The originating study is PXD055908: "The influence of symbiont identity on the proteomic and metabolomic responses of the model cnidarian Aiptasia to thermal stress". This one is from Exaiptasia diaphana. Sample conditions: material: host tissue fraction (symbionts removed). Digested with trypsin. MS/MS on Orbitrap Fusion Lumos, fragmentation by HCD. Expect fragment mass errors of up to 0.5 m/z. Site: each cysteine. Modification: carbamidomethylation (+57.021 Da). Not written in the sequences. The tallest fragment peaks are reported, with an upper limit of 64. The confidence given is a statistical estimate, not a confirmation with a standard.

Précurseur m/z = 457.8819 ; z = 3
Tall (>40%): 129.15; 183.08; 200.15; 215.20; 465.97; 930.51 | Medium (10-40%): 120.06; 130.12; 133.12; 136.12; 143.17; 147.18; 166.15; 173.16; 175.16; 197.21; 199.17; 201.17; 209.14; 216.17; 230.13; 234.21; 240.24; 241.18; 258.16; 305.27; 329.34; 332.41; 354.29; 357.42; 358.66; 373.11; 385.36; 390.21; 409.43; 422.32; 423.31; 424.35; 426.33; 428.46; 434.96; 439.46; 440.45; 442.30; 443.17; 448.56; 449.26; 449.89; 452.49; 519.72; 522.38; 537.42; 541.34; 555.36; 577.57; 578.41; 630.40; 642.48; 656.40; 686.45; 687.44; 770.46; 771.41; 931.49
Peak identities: 147.18 y1 +K; 234.21 y2 +S; 305.27 y3 +A; 541.34 y5 +VH; 656.40 y6 +D; 770.46 y7 +N; 522.38 y9^2 +IC; 200.15 b2 +AQ; 358.66 b6^2; 129.15 y1-H2O; 424.35 b4-H2O or y4-H2O; 442.30 y4 or b4; 465.97 y8^2 or b8^2; 930.51 y8 or b8; 771.41 y7 M+1
Best hit: AQEICNDVHASK, probability 0.99
Modified residues: only the fixed ones
Formula: C55H90N18O21S
Mass error: -0.7 ppm
Intensity explained: 36%
Cleavages seen: 8 of 11
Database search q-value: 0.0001
Organism: Exaiptasia diaphana
Precursor neutral mass: 1370.624 Da
Order taken from the database: A1-Q2, I4-C5, V8-H9